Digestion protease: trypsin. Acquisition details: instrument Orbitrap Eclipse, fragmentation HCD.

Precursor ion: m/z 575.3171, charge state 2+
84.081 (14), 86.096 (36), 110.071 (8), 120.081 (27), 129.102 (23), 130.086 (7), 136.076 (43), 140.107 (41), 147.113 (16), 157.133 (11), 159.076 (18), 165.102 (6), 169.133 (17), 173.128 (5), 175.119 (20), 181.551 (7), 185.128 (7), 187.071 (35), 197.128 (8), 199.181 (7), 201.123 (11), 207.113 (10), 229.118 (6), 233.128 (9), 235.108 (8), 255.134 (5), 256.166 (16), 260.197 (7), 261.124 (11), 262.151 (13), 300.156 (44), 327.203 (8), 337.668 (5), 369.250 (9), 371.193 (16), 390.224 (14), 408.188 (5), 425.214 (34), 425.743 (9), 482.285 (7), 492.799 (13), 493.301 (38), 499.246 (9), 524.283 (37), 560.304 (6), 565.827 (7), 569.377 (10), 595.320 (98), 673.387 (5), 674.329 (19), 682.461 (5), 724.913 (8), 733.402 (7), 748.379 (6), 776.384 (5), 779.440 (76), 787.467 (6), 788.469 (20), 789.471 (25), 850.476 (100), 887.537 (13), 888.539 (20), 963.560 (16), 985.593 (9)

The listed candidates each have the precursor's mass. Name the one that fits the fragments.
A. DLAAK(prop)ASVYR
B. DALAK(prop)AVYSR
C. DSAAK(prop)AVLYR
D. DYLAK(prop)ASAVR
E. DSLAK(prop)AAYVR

Choose B, DALAK(prop)AVYSR. b and y ions matched in the spectrum: 10 for A, 14 for B, 1 for C, 1 for D and 1 for E.

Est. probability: 0.90
Identified fragments: {"86.096": "imm(L/I)", "136.076": "imm(Y)", "157.133": "AL-28 internal", "159.076": "a2", "175.119": "y1", "185.128": "AL internal", "187.071": "b2", "256.166": "AK(prop) internal", "262.151": "y2", "300.156": "b3", "327.203": "AK(prop)A internal", "369.250": "LAK(prop) internal", "371.193": "b4", "390.224": "y6^2", "408.188": "y3-17", "425.214": "y3", "425.743": "y7^2", "482.285": "y8^2", "524.283": "y4", "595.320": "y5", "779.440": "y6", "850.476": "y7", "963.560": "y8"}